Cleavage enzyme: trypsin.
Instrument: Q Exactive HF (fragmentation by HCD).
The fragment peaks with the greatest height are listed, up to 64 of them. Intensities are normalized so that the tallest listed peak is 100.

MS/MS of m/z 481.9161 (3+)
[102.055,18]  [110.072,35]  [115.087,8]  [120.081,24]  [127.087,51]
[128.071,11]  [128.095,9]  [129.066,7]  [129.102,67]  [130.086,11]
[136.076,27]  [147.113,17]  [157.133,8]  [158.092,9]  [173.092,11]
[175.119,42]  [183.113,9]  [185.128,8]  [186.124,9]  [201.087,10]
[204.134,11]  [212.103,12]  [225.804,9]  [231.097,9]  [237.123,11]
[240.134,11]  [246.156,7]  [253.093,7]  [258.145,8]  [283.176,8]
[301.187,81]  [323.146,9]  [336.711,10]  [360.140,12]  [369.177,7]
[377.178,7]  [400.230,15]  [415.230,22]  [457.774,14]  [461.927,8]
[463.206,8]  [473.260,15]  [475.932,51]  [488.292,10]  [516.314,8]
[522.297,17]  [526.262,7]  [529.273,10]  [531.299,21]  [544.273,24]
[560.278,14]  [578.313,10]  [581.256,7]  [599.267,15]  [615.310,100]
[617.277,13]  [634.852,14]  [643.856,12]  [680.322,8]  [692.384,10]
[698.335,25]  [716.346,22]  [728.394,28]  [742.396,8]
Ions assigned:
147.113,y1
204.134,y2
301.187,y3
415.230,y4
544.273,y5
615.310,y6
728.394,y7
258.145,b2
617.277,b5
716.346,b6
129.102,y1-18
130.086,y1-17
186.124,y2-18
283.176,y3-18
526.262,y5-18
240.134,b2-18
599.267,b5-18
698.335,b6-18
102.055,a1
360.140,int(TEE)
Rank 1: EKTEEVIAENPGK
Est. probability: 99%
Lower-ranked matches: -
PTMs: none; Theoretical neutral mass: 1442.7253 Da; Precursor mass error: +0.8 ppm; Explained intensity: 45%; Backbone bonds with an ion: 9 of 12; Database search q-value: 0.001; Residues whose order the peaks leave open: E1-K2, T3-E5